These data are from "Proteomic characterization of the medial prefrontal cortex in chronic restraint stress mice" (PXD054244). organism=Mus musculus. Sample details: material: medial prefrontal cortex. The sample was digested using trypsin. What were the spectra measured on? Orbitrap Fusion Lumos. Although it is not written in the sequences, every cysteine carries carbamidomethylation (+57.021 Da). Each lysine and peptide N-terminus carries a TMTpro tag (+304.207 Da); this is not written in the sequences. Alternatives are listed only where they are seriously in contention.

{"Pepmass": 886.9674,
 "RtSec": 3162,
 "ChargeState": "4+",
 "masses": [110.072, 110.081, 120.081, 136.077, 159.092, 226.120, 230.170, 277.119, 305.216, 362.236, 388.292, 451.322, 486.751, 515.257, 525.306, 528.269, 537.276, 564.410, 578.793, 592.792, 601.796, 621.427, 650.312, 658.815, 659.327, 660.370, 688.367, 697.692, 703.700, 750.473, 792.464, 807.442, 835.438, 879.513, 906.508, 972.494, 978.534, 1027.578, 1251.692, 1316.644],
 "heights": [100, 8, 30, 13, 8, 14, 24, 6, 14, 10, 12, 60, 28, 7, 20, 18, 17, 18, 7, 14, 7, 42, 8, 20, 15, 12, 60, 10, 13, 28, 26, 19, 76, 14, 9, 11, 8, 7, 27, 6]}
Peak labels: 451.322 (y1+ +K), 564.410 (y2+ +L), 621.427 (y3+ +G), 750.473 (y4+ +E), 879.513 (y5+ +E), 1251.692 (y9+), 362.236 (b1+ +G), 525.306 (b2+ +Y), 688.367 (b3+ +Y), 835.438 (b4+ +F), 972.494 (b5+ +H), 486.751 (b5++), 537.276 (b6++ +T), 601.796 (b7++ +E), 1316.644 (b8+ +N), 658.815 (b8++), 528.269 (b6-H2O++), 592.792 (b7-H2O++), 650.312 (b8-NH3++), 660.370 (a3+), 807.442 (a4+), 226.120 (int. PGA), 277.119 (int. FE), 792.464 (int. PFKD), 110.072 (Imm-H), 120.081 (Imm-F), 136.077 (Imm-Y), 159.092 (Imm-W), 305.216 (tag ion)
Call: GYYFHTENPFKDWPGAFEEGLK (0.99)
Modifications: only the fixed ones
Chemical formula: C150[13C]21H241N31[15N]6O44
Calculated monoisotopic mass: 3543.8285 Da
Precursor error: +3.4 ppm
Backbone bonds with an ion: 14 of 21
Protein: PEX5-related protein (Pex5l, Q8C437)
Position in protein: 255-276
Taxon: Mus musculus